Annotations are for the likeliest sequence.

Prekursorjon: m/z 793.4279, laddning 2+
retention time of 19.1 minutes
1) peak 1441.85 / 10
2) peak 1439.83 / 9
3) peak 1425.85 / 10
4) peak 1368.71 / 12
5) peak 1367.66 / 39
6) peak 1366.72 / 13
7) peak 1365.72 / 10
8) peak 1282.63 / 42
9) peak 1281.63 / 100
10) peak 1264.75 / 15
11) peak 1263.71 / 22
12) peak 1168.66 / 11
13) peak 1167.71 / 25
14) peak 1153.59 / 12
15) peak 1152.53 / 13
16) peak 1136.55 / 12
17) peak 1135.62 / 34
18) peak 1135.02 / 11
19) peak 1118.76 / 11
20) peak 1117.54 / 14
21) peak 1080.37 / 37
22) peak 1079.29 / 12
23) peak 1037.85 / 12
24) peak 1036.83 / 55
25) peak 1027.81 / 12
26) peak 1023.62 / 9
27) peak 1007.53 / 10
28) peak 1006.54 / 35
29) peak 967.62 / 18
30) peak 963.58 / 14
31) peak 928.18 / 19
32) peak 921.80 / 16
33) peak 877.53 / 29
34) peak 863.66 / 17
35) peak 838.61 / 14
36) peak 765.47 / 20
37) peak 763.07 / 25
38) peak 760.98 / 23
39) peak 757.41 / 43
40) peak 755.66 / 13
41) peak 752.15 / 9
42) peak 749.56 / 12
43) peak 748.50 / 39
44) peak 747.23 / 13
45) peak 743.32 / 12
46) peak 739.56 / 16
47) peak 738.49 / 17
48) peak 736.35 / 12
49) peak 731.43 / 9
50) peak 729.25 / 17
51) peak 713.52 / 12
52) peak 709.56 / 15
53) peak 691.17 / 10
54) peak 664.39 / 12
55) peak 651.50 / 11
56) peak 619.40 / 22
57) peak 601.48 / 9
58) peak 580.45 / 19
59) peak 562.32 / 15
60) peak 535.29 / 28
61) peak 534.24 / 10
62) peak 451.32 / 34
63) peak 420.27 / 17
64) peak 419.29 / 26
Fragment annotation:
451.32,y1
580.45,y2
709.56,y3
838.61,y4
967.62,y5
1167.71,y7
419.29,b1
619.40,b3
748.50,b4
877.53,b5
1006.54,b6
1135.62,b7
601.48,b3-18
731.43,b4-17
1117.54,b7-18
749.56,b4 13C
1007.53,b6 13C
1136.55,b7 13C
1168.66,y7 13C
Candidate: (itraq8)-NSIEEEEK(itraq8) - almost certain, 99%
PTMs: an iTRAQ 8-plex tag on the N-terminus and an iTRAQ 8-plex tag on K8; Elemental formula: C53[13C]14H112N16[15N]2O25; Calculated mass: 1584.8456 Da; Error: -2.8 ppm; Matched intensity: 31%; Bonds covered: 6 of 7; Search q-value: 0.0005; From protein: Proton myo-inositol cotransporter (Slc2a13, Q921A2); Protein positions: 286-293; Order taken from the database: S2-I3

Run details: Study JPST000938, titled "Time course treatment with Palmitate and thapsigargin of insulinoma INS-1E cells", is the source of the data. Taxon: Rattus rattus. The protease here was trypsin. Instrument: LTQ Orbitrap Velos; fragmentation: CID. Expect fragment mass errors of up to 0.5 m/z.